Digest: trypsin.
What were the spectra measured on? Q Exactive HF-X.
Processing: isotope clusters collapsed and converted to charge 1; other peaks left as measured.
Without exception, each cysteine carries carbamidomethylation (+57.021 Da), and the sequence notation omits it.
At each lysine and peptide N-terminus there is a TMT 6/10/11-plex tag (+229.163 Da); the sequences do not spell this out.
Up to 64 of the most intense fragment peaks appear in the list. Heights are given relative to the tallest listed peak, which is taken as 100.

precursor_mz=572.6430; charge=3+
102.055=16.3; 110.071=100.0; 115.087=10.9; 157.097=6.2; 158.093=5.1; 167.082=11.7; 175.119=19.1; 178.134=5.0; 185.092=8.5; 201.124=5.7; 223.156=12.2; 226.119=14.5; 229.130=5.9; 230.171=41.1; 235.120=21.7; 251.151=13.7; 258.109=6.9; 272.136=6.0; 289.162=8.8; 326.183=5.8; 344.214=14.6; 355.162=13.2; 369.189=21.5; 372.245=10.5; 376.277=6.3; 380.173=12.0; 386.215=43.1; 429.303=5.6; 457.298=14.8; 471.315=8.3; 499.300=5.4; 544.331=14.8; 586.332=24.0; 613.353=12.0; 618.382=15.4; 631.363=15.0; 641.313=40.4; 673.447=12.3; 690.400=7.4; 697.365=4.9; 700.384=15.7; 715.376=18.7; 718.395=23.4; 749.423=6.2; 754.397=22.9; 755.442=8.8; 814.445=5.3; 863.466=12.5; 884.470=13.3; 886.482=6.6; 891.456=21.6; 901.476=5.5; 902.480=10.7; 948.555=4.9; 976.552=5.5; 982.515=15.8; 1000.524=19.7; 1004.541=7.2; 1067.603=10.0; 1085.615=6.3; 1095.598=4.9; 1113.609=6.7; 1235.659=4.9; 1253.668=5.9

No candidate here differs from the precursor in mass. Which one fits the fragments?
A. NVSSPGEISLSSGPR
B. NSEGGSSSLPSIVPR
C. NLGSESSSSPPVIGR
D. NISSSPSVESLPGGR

D, that is, NISSSPSVESLPGGR. The counts of b and y ions that match are 2 for A, 2 for B, 3 for C and 14 for D.

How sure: confident
Identified fragments:
| m/z | ion |
|---|---|
| 175.119 | y1 |
| 289.162 | y3 |
| 386.215 | y4 |
| 499.300 | y5 |
| 586.332 | y6 |
| 715.376 | y7 |
| 814.445 | y8 |
| 901.476 | y9 |
| 344.214 | b1 |
| 457.298 | b2 |
| 544.331 | b3 |
| 631.363 | b4 |
| 718.395 | b5 |
| 902.480 | b7 |
| 158.093 | y1-NH3 |
| 272.136 | y3-NH3 |
| 369.189 | y4-NH3 |
| 697.365 | y7-H2O |
| 613.353 | b4-H2O |
| 700.384 | b5-H2O |
| 884.470 | b7-H2O |
| 429.303 | a2 |
| 690.400 | a5 |
| 102.055 | imm E |
| 230.171 | tag ion |